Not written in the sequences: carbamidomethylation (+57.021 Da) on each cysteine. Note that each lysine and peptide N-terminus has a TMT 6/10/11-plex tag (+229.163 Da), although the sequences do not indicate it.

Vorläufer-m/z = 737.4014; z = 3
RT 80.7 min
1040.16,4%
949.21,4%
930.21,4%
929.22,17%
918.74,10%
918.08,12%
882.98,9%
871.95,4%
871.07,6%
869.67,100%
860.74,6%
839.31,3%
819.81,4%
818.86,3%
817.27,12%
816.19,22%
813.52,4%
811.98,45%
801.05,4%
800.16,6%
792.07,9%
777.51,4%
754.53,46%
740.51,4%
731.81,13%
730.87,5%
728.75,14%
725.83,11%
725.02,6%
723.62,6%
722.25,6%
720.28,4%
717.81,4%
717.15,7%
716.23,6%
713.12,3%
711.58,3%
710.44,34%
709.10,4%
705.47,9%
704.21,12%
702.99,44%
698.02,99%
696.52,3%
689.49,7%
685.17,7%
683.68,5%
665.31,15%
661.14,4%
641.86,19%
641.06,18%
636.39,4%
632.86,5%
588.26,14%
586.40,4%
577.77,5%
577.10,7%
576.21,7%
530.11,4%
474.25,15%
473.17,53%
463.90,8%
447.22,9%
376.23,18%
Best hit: EHDLAMINQLLDDPK
Estimated probability: 0.99
Alternative assignments: none
Mods: only the fixed ones; Chemical formula: C91[13C]8H162N22[15N]2O30S; Share of listed intensity explained: 62%; Cleavages seen: 7 of 14; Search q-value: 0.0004; Species: Mus musculus; Observed mass: 2209.182 Da; Order taken from the database: E1-M6, I7-Q9
Assigned peaks: {"y1+": 376.23, "b6++": 463.90, "y2+": 473.17, "y2+ isotope": 474.25, "y3+": 588.26, "b9++": 641.06, "y4-H2O+": 685.17, "b10++": 698.02, "y4+": 702.99, "b11++": 754.53, "b12++": 811.98, "y5+": 816.19, "y5+ isotope": 817.27, "b13++": 869.67, "b14++ or y14-NH3++": 918.08, "y6+": 929.22, "y6+ isotope": 930.21}

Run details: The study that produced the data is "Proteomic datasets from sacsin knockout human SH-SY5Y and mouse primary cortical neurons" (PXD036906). The biological source of the sample is Mus musculus. The sample was digested using trypsin. MS/MS fragmentation: CID. The fragment scans are low resolution (about ±0.5 m/z).